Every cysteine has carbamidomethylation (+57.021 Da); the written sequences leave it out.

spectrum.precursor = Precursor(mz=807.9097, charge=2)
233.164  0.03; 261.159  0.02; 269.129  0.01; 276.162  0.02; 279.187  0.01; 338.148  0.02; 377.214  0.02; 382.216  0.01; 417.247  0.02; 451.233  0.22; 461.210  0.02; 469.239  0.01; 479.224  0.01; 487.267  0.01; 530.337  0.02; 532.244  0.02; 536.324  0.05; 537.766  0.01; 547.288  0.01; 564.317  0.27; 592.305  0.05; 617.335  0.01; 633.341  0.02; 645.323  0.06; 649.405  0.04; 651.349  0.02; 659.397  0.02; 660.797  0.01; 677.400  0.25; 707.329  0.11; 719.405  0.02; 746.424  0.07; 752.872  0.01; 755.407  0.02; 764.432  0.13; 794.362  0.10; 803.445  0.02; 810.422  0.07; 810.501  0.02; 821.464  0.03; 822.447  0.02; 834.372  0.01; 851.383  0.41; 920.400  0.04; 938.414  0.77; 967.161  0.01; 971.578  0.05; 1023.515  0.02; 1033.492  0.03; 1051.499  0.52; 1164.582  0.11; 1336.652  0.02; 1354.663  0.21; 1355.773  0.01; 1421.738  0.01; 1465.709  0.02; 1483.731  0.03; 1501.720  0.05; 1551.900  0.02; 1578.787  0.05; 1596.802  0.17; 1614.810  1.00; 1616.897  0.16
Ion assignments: 233.164 a2, 261.159 b2, 338.148 FW[+3.9949] internal, 377.214 y3, 417.247 W[+3.9949]LL internal, 451.233 b3, 536.324 a4, 564.317 b4, 592.305 y5, 649.405 a5, 677.400 b5, 707.329 y6, 746.424 b6-H2O, 764.432 b6, 794.362 y7, 803.445 b7-H2O, 851.383 y8, 920.400 y9-H2O, 938.414 y9, 1023.515 b9, 1033.492 y10-H2O, 1051.499 y10, 1164.582 y11, 1336.652 y12-H2O, 1354.663 y12, 1501.720 y13, 1614.810 parent
Top hit: IFW[+3.9949]LLSGSDSQTTR
Estimated confidence: probable, 90%
Modifications: oxidation to kynurenine on W3
Monoisotopic mass: 1613.8049 Da
Precursor error: -0.1 ppm
Explained intensity: 82%
Cleavages seen: 10 of 13
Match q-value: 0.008
Protein's organism: Mus musculus
Precursor neutral mass: 1613.805 Da

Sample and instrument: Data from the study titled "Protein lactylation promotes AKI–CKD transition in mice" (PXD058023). Organism(s): Mus musculus. The digesting enzyme was trypsin. MS/MS acquired on timsTOF Pro. Peaks come from MaxQuant's processed lists, in which most multiply charged fragments are given as 1+.